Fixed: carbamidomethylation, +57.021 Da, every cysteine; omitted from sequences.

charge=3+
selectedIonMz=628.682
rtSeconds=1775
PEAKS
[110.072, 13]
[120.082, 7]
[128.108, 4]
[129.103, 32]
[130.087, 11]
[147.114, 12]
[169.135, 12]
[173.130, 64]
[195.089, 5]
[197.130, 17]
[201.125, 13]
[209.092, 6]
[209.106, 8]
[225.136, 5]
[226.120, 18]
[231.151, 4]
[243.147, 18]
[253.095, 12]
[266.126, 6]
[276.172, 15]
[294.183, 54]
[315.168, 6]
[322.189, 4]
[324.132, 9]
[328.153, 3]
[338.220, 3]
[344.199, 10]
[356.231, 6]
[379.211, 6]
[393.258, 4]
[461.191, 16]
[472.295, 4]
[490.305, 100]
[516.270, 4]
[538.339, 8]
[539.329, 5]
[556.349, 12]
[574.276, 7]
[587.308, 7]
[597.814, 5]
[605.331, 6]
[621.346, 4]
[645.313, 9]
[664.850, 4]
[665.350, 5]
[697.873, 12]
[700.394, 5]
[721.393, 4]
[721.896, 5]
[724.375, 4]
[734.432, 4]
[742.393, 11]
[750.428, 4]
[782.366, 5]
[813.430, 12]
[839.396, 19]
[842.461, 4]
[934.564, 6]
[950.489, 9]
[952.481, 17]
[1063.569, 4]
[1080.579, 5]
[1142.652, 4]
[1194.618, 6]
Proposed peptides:
1) SINKIGHALHAHDPVFK [0.99]
Modified residues: none
Molecular formula: C86H134N26O22
Calculated mass: 1883.0166 Da
Explained intensity: 77%
Bonds covered: 14 of 16
From protein: Phytanoyl-CoA dioxygenase domain-containing protein 1 (PHYHD1, Q5SRE7)
Location: 99-115
Organism: Homo sapiens
Order taken from the database: S1-I2, G6-H7
Marked peaks:
110.072 → immonium H
120.082 → immonium F
129.103 → y(1)-H2O
130.087 → y(1)-NH3
147.114 → y(1)
173.130 → a(2)
195.089 → internal-GH
197.130 → y(3) 2+
201.125 → b(2)
209.106 → internal-HA
243.147 → internal-NK
253.095 → internal-HD
266.126 → internal-GHA
276.172 → y(2)-H2O
294.183 → y(2)
315.168 → b(3)
322.189 → internal-HAL
324.132 → internal-AHD
344.199 → internal-PVF
356.231 → internal-INK
379.211 → internal-IGHA
461.191 → internal-HAHD
472.295 → y(4)-H2O
490.305 → y(4)
538.339 → b(5)-H2O
556.349 → b(5)
605.331 → y(5)
664.850 → y(12) 2+
665.350 → y(12) 2+ isotope
697.873 → b(13) 2+
721.393 → y(13) 2+
721.896 → y(13) 2+ isotope
724.375 → y(6)-H2O
742.393 → y(6)
750.428 → b(7)
813.430 → y(7)
842.461 → y(15) 2+
950.489 → y(8)
1063.569 → y(9)
1142.652 → b(11)

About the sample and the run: The sample was prepared from Homo sapiens. Proteins were subjected to digestion with trypsin. Fragmentation mode: HCD.